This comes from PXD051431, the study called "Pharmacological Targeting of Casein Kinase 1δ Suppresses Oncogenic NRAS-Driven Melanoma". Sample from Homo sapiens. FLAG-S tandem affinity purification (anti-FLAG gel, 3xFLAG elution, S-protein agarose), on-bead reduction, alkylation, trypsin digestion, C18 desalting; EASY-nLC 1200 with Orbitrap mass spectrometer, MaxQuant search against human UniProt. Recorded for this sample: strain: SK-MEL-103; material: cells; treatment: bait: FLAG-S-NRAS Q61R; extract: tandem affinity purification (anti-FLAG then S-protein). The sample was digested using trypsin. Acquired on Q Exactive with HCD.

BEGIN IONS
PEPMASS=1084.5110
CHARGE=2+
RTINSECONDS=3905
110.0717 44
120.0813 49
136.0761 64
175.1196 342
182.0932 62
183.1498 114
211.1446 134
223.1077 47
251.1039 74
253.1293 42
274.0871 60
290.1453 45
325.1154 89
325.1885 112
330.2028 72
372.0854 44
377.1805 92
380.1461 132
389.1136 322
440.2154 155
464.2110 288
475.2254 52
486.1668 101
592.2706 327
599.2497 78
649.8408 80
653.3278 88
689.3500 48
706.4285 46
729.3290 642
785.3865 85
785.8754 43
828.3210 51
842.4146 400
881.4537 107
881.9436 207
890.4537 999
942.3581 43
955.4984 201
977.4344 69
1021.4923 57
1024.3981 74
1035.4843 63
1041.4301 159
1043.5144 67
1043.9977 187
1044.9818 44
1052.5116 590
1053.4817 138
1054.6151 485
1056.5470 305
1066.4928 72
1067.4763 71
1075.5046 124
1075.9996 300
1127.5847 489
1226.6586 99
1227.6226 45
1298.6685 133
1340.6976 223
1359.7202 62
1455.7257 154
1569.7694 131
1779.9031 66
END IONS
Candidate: [Formyl]-NMDPLNDNVATLLHQSSDR, probability 0.80
Observed mass: 2167.007 Da
Assigned peaks:
ion	m/z
Imm-H	110.07
y1	175.12
int(PL-CO)	183.15
int(PL)	211.14
b2	274.09
y2	290.15
int(PLN)	325.19
b3-NH3	372.09
y3	377.18
b3	389.11
int(DPLN)	440.22
y4	464.21
b4	486.17
y5	592.27
b5	599.25
int(PLNDNV)	653.33
y6	729.33
y14²⁺	785.39
b7	828.32
y7	842.41
y16-H2O²⁺	881.45
y16-NH3²⁺	881.94
y16²⁺	890.45
b8	942.36
y8	955.50
b9-NH3	1024.40
b9	1041.43
y9	1056.55
parent-H2O²⁺	1075.50
parent-NH3²⁺	1076.00
y10	1127.58
y11	1226.66
y12	1340.70
y13	1455.73
y14	1569.77
y16	1779.90